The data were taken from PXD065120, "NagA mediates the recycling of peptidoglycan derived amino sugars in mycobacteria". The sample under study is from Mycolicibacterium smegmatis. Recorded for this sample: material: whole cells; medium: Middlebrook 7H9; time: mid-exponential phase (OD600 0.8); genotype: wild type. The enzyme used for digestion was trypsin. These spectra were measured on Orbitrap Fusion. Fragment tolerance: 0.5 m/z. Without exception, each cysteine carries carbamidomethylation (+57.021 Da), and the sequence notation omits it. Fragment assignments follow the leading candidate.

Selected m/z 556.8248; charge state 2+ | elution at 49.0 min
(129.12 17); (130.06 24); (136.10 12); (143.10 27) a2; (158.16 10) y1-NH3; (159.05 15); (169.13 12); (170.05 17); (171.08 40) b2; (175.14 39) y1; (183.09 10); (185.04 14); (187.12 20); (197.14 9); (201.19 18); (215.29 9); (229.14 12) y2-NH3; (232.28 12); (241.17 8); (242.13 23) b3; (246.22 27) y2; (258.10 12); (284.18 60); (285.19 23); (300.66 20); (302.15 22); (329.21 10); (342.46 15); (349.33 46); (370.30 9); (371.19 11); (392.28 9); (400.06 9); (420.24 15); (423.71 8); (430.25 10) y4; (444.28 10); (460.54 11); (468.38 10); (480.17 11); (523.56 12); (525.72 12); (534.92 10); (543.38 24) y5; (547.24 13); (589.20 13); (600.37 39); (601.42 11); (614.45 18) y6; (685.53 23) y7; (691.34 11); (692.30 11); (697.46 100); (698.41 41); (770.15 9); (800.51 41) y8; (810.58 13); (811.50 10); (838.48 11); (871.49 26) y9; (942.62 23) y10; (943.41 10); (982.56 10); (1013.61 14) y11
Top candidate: VAAADAALLAAR
Confidence in the match: 99%
Chemical formula: C48H85N15O15; Matched intensity: 30%; Protein's organism: Mycolicibacterium smegmatis; Measured neutral mass: 1111.635 Da; Stretches of unproven order: L9-A10